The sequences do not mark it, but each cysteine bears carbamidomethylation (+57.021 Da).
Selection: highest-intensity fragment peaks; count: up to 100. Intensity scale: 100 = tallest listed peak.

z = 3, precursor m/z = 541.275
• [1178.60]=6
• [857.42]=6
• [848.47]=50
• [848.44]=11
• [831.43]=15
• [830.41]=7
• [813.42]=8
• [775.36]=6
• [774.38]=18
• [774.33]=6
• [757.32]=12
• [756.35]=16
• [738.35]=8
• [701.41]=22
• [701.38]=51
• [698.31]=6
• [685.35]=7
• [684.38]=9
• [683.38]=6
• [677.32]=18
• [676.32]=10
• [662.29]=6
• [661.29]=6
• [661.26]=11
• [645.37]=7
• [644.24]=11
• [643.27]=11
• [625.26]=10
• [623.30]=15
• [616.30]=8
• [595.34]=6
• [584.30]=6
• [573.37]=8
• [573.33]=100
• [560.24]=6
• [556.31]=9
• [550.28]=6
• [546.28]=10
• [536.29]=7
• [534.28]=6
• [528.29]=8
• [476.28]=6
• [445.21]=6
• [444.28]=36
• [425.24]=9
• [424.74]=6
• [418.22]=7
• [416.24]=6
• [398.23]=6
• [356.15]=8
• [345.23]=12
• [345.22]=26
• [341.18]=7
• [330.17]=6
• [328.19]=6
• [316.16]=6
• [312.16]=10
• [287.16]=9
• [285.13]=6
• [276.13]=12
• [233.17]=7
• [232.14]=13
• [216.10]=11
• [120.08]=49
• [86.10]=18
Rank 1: ASNTADTLFQEVLGR (99%)
PTMs: none | Calculated mass: 1620.8107 Da | Matched intensity: 53% | Bond coverage: 9 of 14
Peak annotations: 86.10 [imm(L/I)] | 120.08 [imm(F)] | 232.14 [y2] | 330.17 [internal DTL] | 345.23 [y3] | 356.15 [b4-18] | 424.74 [y7^2] | 444.28 [y4] | 445.21 [b5] | 556.31 [y5-17] | 560.24 [b6] | 573.33 [y5] | 643.27 [b7-18] | 644.24 [b7-17] | 661.29 [b7] | 683.38 [y6-18] | 684.38 [y6-17] | 701.41 [y6] | 756.35 [b8-18] | 757.32 [b8-17] | 774.38 [b8] | 831.43 [y7-17] | 848.47 [y7]

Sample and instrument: The specimen is from Homo sapiens. The sample: material: induced pluripotent stem cells; strain: 32R1-P32. Proteolysis: trypsin. The mass spectrometer used for acquisition was TripleTOF 5600.